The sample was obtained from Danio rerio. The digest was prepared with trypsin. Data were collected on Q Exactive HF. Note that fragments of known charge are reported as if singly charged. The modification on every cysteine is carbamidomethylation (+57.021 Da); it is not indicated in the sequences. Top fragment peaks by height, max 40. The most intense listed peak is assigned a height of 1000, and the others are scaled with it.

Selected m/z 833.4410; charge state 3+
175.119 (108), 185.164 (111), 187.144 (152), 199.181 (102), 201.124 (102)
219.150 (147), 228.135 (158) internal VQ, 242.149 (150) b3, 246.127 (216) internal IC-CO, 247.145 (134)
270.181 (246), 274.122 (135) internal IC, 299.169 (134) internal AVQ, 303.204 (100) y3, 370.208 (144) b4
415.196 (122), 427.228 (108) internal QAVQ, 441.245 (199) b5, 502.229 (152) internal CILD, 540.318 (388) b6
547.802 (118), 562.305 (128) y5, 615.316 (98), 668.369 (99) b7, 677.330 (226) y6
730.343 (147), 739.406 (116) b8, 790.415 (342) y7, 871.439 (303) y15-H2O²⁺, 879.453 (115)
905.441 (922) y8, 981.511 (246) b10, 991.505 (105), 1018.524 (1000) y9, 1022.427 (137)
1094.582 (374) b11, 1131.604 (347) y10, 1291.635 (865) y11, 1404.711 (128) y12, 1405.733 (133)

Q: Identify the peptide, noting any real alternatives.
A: AAVQAVQAQNLICILDIDMQGVK
Probability correct: 99%

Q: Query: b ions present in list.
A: b3, b4, b5, b6, b7, b8, b10 and b11.